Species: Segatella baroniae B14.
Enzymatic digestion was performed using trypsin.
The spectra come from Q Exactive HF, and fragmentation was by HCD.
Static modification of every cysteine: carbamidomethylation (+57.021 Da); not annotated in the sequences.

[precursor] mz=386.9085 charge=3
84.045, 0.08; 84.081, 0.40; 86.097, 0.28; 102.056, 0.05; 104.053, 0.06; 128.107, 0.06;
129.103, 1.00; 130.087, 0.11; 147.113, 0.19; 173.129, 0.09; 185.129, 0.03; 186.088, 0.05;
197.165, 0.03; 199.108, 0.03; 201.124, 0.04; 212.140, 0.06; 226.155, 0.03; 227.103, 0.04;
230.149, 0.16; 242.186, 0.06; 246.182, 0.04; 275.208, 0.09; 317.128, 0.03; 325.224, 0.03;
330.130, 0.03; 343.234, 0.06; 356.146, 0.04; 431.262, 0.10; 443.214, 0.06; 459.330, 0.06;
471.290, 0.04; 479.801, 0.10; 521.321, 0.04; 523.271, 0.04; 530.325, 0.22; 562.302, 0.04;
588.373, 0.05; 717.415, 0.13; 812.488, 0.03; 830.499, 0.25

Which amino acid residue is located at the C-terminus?
K (lysine).

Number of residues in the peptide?
10 residues in total.

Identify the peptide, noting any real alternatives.
VTKIEEALKK
P(correct): 99%
Other possibilities: -

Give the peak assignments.
m/z 147.113: y1
m/z 275.208: y2
m/z 459.330: y4
m/z 588.373: y5
m/z 717.415: y6
m/z 830.499: y7
m/z 479.801: y8++
m/z 530.325: y9++
m/z 201.124: b2
m/z 129.103: y1-H2O
m/z 130.087: y1-NH3
m/z 812.488: y7-H2O
m/z 471.290: y8-NH3++
m/z 521.321: y9-H2O++
m/z 173.129: a2
m/z 325.224: internal TKI-H2O
m/z 330.130: internal EEA
m/z 343.234: internal TKI
m/z 443.214: internal IEEA
m/z 84.045: imm(E-H2O)
m/z 84.081: imm(K-NH3)
m/z 86.097: imm(L/I)
m/z 102.056: imm(E)

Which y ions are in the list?
y1, y2, y4, y5, y6, y7, y8 and y9.